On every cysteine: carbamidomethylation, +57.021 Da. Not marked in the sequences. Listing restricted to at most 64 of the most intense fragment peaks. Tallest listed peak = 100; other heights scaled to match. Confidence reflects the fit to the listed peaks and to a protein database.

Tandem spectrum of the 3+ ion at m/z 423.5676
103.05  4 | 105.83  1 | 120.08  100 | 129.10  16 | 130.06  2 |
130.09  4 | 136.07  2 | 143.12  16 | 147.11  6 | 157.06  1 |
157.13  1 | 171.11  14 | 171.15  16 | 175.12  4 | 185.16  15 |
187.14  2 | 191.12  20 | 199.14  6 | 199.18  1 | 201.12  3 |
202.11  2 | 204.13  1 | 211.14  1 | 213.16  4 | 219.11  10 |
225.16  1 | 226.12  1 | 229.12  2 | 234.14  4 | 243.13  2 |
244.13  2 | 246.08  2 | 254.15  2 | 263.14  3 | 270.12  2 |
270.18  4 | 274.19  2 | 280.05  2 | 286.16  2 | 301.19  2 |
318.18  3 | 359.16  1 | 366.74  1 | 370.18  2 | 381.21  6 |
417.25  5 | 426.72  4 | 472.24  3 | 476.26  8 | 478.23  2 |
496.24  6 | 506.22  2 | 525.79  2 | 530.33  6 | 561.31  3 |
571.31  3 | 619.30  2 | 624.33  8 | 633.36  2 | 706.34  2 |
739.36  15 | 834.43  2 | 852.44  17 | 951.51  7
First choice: FAVVIDKDFSK
ID confidence: near certain, 99%
Mods: none; Theoretical neutral mass: 1267.6812 Da; Share of listed intensity explained: 86%; Backbone bonds with an ion: 10 of 10; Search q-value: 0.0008
Fragment matches:
120.08 imm. F
129.10 y1-H2O
130.09 y1-NH3
143.12 internal AV-CO
147.11 y1
171.11 internal AV
171.15 internal VV-CO
185.16 internal VI-CO
191.12 a2
199.14 internal VV
201.12 internal ID-CO
213.16 internal VI
219.11 b2
229.12 internal ID
234.14 y2
244.13 internal DK
270.18 internal AVV
318.18 b3
359.16 internal DKD
370.18 y6 2+
381.21 y3
417.25 b4
426.72 y7 2+
472.24 internal IDKD
476.26 y8 2+
478.23 y4-H2O
496.24 y4
506.22 internal DKDF
525.79 y9 2+
530.33 b5
561.31 y10 2+
624.33 y5
739.36 y6
834.43 y7-H2O
852.44 y7
951.51 y8

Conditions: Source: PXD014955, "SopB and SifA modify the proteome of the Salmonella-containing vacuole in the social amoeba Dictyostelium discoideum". The study's record names Dictyostelium discoideum and Salmonella enterica subsp. enterica serovar Typhimurium str. 14028S. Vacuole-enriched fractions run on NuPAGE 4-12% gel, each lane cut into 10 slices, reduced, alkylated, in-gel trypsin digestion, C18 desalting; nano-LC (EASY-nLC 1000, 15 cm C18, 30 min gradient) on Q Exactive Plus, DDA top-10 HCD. The sample: fraction: gel slice 5. Digestion of the proteins employed trypsin. The experiment used HCD for fragmentation.